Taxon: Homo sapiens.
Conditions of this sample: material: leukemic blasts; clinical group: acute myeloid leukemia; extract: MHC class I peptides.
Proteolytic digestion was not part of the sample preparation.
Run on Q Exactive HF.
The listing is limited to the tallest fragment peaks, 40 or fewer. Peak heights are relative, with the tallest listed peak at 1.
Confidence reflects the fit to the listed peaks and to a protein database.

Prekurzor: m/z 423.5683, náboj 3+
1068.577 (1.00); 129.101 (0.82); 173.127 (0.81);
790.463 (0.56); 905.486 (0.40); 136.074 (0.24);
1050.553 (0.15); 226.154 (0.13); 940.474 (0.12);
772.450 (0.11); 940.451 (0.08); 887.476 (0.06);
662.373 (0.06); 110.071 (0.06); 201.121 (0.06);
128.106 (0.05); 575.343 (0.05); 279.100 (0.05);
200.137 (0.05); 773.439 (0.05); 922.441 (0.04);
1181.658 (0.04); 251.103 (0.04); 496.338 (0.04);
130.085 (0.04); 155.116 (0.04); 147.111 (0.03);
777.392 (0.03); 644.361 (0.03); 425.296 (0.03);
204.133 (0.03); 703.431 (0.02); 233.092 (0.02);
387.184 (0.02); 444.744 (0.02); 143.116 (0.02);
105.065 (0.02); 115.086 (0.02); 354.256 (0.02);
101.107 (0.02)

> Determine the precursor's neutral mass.
1267.683 Da, where the mass equals 3 times (m/z − 1.00728).

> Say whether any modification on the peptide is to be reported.
No modifications to list.

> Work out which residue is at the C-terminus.
The residue is lysine (K).

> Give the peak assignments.
y1 147.111
y2 204.133
y5 575.343
y6 703.431
y7 790.463
y8 905.486
y9 1068.577
y10 1181.658
b2 201.121
y1-H2O 129.101
y1-NH3 130.085
y7-H2O 772.450
y7-NH3 773.439
y8-H2O 887.476
y8-NH3²⁺ 444.744
y9-H2O 1050.553
a2 173.127
YD-CO internal 251.103
YD internal 279.100
immonium K 101.107
immonium Y 136.074

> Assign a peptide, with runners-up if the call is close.
SIYDSKRQSGK
Certainty: confident, 99%

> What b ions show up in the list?
b2.

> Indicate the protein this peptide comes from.
Double-stranded RNA-specific adenosine deaminase (ADAR, P55265), residues 1110 to 1120.

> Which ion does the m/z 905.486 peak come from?
m/z 905.486 is y8: the last 8 residues (DSKRQSGK), charge 1+.